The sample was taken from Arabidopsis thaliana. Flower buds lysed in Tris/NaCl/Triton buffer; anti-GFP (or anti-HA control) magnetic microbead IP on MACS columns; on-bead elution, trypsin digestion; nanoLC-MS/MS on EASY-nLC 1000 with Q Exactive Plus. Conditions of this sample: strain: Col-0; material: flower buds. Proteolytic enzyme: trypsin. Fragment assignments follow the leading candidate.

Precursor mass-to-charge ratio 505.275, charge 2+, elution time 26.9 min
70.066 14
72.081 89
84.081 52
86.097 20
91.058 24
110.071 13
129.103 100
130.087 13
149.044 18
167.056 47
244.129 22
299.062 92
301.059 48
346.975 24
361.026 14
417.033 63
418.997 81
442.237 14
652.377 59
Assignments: 442.237 -> y4, 652.377 -> y6, 244.129 -> b3, 129.103 -> y1-H2O, 130.087 -> y1-NH3, 70.066 -> immonium P, 72.081 -> immonium V, 84.081 -> immonium K-NH3, 86.097 -> immonium L/I, 110.071 -> immonium H
Suggested sequence: SGVNPIGTHK
Match confidence: fairly confident
Close rivals: n/a
Modified residues: none; Elemental formula: C43H72N14O14; Intensity explained: 49%